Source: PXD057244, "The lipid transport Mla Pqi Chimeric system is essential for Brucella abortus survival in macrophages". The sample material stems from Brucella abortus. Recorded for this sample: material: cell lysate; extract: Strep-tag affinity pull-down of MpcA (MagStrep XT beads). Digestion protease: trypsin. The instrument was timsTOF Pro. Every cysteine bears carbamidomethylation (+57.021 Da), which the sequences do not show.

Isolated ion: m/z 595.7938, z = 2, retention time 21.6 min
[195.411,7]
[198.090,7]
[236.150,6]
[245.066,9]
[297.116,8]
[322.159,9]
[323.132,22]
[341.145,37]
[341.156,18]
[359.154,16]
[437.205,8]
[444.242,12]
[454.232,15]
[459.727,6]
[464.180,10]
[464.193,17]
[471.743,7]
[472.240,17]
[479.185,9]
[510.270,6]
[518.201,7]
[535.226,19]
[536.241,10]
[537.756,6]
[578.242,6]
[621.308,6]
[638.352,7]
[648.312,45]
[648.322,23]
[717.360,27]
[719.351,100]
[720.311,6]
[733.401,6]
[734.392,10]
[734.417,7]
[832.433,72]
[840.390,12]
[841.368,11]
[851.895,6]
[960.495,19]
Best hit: ETQIALACER - confident
Elemental formula: C48H83N15O18S; Calculated monoisotopic mass: 1189.5761 Da; Error: -2.6 ppm; Matched intensity: 60%; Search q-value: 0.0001; Organism: Brucella abortus; Precursor neutral mass: 1189.573 Da; Order not fixed by the main ion series: E1-T2, C8-R10
Assignments:
719.351 y6
832.433 y7
648.312 y5
341.145 b3-18
960.495 y8
535.226 y4
464.193 y3
472.240 b4
359.154 b3
454.232 b4-18
444.242 a4
638.352 b6-18
518.201 y4-17
471.743 y8-18^2